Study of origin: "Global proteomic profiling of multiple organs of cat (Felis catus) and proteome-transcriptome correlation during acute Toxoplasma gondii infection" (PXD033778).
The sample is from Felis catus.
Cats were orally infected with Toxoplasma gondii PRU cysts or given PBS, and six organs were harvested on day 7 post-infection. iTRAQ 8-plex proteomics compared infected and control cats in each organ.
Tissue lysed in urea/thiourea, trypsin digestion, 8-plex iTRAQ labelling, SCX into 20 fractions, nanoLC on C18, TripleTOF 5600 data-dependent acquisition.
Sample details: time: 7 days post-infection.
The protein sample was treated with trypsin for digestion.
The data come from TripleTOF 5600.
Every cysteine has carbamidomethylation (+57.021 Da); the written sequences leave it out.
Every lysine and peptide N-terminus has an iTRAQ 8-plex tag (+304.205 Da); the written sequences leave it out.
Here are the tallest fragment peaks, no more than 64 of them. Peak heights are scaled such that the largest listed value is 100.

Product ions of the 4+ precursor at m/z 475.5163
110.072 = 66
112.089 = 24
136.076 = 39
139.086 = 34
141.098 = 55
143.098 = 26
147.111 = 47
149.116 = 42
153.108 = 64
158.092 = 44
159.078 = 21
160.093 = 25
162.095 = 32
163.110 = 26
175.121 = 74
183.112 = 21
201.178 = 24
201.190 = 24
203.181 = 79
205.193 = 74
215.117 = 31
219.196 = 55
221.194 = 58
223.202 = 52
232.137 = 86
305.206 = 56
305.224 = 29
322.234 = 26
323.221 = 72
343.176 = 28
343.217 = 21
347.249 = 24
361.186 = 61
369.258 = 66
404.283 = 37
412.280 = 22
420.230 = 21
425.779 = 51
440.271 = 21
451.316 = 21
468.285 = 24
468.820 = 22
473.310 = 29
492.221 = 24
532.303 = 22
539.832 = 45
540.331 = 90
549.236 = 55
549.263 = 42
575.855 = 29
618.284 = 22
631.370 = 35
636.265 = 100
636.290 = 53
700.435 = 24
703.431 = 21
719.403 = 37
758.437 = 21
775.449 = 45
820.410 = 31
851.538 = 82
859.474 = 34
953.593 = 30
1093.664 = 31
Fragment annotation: y1 +R 175.121 | y2 +G 232.137 | y3 +E 361.186 | y4 +M 492.221 | y5 +G 549.236 | y6 +S 636.265 | y8 +AL 820.410 | b1^2 +K 369.258 | b4^2 +NID 540.331 | b5^2 +A 575.855 | y1-17 158.092 | y2-17 215.117 | y3-18 343.176
Shortlist:
1. KNIDALSGMEGR - 99%
Molecular formula: C66[13C]14H139N23[15N]2O25S
Calculated monoisotopic mass: 1898.0505 Da
Precursor error: -7.6 ppm
Neutral mass: 1898.036 Da
Order taken from the database: N2-D4